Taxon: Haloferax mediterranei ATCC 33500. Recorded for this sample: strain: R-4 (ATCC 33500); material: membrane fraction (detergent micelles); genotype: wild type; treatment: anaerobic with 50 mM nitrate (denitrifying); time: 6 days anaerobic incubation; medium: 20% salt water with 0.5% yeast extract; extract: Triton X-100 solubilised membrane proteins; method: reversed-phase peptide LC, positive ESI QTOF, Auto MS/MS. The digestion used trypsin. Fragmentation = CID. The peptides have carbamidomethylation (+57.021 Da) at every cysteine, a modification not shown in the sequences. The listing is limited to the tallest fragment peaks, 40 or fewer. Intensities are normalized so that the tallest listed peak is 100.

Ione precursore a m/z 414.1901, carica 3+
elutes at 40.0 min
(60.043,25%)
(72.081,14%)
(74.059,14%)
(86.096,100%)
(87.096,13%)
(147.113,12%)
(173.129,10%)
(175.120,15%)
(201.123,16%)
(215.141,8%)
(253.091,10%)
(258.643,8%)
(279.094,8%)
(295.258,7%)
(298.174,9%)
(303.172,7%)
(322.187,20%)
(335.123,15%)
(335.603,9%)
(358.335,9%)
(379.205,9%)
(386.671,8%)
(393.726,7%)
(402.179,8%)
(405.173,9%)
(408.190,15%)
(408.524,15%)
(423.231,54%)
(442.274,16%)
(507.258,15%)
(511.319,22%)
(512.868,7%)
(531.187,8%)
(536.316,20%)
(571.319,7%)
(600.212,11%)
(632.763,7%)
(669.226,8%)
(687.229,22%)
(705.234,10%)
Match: DHYDSSLTFR
Assignment confidence: firm, 99%
Modifications: none | Molecular formula: C54H77N15O19 | Calculated monoisotopic mass: 1239.5520 Da | Mass error: -2.9 ppm | Intensity explained: 62% | Backbone bonds with an ion: 6 of 9 | Species: Haloferax mediterranei | Order not shown by the fragments: D1-H2, Y3-D4
Fragment matches:
- 60.043: immonium S
- 74.059: immonium T
- 86.096: immonium L/I
- 173.129: int SL-CO
- 175.120: y1
- 201.123: int SL
- 253.091: b2
- 279.094: int YD
- 303.172: y5-H2O 2+
- 322.187: y2
- 408.190: p-H2O 3+
- 408.524: p-H2O 3+ iso1
- 423.231: y3
- 531.187: b4
- 536.316: y4
- 600.212: b5-H2O
- 687.229: b6-H2O
- 705.234: b6